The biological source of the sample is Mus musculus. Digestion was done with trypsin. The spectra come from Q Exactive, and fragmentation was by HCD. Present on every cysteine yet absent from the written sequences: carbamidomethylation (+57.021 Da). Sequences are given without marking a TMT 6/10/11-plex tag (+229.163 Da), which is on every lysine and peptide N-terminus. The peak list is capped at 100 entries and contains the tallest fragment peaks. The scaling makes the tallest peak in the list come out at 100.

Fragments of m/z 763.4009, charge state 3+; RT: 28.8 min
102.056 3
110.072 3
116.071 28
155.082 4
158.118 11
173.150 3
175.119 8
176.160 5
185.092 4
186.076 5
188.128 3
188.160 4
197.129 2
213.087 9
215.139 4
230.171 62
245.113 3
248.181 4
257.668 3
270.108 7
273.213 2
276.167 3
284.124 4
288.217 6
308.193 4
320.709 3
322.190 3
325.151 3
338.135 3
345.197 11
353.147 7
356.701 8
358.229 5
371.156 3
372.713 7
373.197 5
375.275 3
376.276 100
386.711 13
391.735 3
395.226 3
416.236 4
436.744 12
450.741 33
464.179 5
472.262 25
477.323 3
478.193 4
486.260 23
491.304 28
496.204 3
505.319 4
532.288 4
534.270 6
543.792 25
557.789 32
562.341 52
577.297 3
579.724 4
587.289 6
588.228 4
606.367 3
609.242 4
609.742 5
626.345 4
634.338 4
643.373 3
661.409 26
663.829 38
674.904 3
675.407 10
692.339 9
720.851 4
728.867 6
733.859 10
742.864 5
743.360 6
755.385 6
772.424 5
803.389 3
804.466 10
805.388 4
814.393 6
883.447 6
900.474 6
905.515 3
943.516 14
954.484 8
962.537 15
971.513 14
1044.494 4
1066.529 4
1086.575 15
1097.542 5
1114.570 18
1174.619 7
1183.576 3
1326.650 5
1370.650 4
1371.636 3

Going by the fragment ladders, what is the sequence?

The precursor ion (m/z 763.4009, charge 3+) has a neutral mass of 2287.181 Da.

In the y series, reading runs from the C-terminus and begins at water plus a proton (19.018):
y1 376.276: +357.258 = K(+229.16)
y2 491.304: +115.028 = D
y3 562.341: +71.037 = A
y4 661.409: +99.068 = V
y5 804.466: +143.057 = E(+14.02)
y6 905.515: +101.049 = T
y7 962.537: +57.022 = G
y9 1174.619: +212.082 = a gap that fits D + P (order open)
Last y ion to whole peptide (MH+): 1113.57 = unidentified residues

b ladder as read from the N-terminus, with a proton (1.007) as the base:
b1 358.229: +357.222 = Q with the terminal +229.16
b3 643.373: +285.144 = a gap that fits E + R, or V + W (order open)
b5 900.474: +257.101 = a gap that fits A + W, or C(+57.02) + P, or E + Q (order open)
b6 971.513: +71.039 = A
b7 1114.570: +143.057 = E(+14.02)
b9 1326.650: +212.080 = a gap that fits D + P (order open)

Sequence with mass gaps: Q<gap 285.144><gap 257.101>AE[Methyl]<gap 212.080>GTE[Methyl]VADK.

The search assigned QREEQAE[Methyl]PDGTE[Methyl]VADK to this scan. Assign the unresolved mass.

RE accounts for the 285.144 gap (calc. 285.144).
EQ accounts for the 257.101 gap (calc. 257.101).
PD accounts for the 212.080 gap (calc. 212.080).
The whole peptide comes to 2287.170 Da, against 2287.181 measured.

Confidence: 0.90
Fragment annotation:
imm(E) 102.056
int(PD-CO) 185.092
int(PD) 213.087
cleaved tag 230.171
int(TE[Methyl]) 245.113
b_2²⁺ 257.668
int(PDG) 270.108
b_3²⁺ 322.190
b_1 358.229
int(PDGT) 371.156
y_1 376.276
b_4²⁺ 386.711
b_5²⁺ 450.741
b_6²⁺ 486.260
y_2 491.304
b_7²⁺ 557.789
y_3 562.341
b_3-NH3 626.345
b_3 643.373
y_4 661.409
b_9²⁺ 663.829
b_10²⁺ 692.339
b_11-H2O²⁺ 733.859
b_11²⁺ 742.864
b_11²⁺+i 743.360
b_4-NH3 755.385
y_5 804.466
b_12-H2O²⁺ 805.388
b_12²⁺ 814.393
b_5-NH3 883.447
b_5 900.474
y_6 905.515
a_6 943.516
b_6-NH3 954.484
y_7 962.537
b_6 971.513
a_7 1086.575
b_7-NH3 1097.542
b_7 1114.570
y_9 1174.619
b_9 1326.650